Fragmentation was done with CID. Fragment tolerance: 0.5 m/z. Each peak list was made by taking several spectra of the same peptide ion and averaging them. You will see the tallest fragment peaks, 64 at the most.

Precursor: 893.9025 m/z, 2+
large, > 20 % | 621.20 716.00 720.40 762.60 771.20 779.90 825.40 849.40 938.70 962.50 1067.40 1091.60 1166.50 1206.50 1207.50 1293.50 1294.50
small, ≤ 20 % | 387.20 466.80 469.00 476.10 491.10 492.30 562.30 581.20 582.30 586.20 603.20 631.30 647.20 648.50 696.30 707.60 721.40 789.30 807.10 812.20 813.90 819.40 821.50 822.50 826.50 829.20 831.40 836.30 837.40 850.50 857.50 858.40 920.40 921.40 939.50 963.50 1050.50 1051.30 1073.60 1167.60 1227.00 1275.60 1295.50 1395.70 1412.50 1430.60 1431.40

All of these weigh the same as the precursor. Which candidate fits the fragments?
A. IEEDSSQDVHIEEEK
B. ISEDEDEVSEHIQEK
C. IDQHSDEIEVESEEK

IDQHSDEIEVESEEK, listed as C. Matched ions (b and y): 3 for A, 1 for B and 21 for C.

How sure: confident
Ion assignments: y3-H2O+ at 387.20, b4-H2O+ at 476.10, y4+ at 492.30, b5+ at 581.20, y5-H2O+ at 603.20, y5+ at 621.20, y11++ at 647.20, b11++ at 648.50, b6+ at 696.30, y12++ at 716.00, y6+ at 720.40, y6+ isotope at 721.40, y13++ at 779.90, b7-H2O+ at 807.10, b7+ at 825.40, b7+ isotope at 826.50, y7-H2O+ at 831.40, y14++ at 837.40, y7+ at 849.40, y7+ isotope at 850.50, b8-H2O+ at 920.40, b8-NH3+ at 921.40, y8+ at 962.50, y8+ isotope at 963.50, b9-NH3+ at 1050.50, b9+ at 1067.40, y9-H2O+ at 1073.60, y9+ at 1091.60, b10+ at 1166.50, b10+ isotope at 1167.60, y10+ at 1206.50, y10+ isotope at 1207.50, y11-H2O+ at 1275.60, y11+ at 1293.50, y11+ isotope at 1294.50, y12+ at 1430.60, y12+ isotope at 1431.40